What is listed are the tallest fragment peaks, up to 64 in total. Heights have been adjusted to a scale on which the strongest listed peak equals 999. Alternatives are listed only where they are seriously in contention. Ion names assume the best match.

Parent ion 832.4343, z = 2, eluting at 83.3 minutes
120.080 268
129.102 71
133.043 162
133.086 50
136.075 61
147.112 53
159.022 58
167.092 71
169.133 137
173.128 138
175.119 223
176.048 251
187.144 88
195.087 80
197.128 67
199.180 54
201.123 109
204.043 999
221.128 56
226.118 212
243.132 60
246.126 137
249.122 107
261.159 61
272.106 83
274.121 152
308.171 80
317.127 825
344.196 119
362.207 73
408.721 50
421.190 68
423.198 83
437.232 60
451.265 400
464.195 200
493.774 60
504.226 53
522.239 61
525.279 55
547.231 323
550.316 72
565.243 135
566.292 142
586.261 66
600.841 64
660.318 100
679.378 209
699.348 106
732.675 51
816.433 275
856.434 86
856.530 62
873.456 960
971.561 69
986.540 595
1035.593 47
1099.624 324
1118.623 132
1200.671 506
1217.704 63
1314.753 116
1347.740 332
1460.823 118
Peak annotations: 175.119 (y1); 451.265 (y3); 566.292 (y4); 679.378 (y5); 816.433 (y6); 408.721 (y6++); 873.456 (y7); 437.232 (y7++); 986.540 (y8); 493.774 (y8++); 1099.624 (y9); 550.316 (y9++); 1200.671 (y10); 600.841 (y10++); 1347.740 (y11); 1460.823 (y12); 204.043 (b1); 317.127 (b2); 464.195 (b3); 565.243 (b4); 856.434 (y7-NH3); 547.231 (b4-H2O); 660.318 (b5-H2O); 176.048 (a1); 167.092 (internal GH-CO); 195.087 (internal GH); 221.128 (internal FT-CO); 249.122 (internal FT); 261.159 (internal LF); 308.171 (internal LGH); 344.196 (internal LFT-H2O); 362.207 (internal LFT); 423.198 (internal GHLD); 120.080 (imm(F)); 133.043 (imm(C(cam))); 136.075 (imm(Y))
Candidates: {"[Carbamyl]-C[Carbamidomethyl]LFTLLGHLDYIR": 0.99}
Calculated mass: 1662.8552 Da | Matched intensity: 78% | Taxon: Homo sapiens | Order not fixed by the main ion series: Y11-I12

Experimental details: The biological material was derived from Homo sapiens. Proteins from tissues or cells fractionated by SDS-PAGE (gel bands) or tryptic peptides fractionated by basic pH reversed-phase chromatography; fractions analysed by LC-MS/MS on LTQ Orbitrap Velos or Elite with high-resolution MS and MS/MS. The protease here was trypsin. The technique used to fragment the peptides was HCD.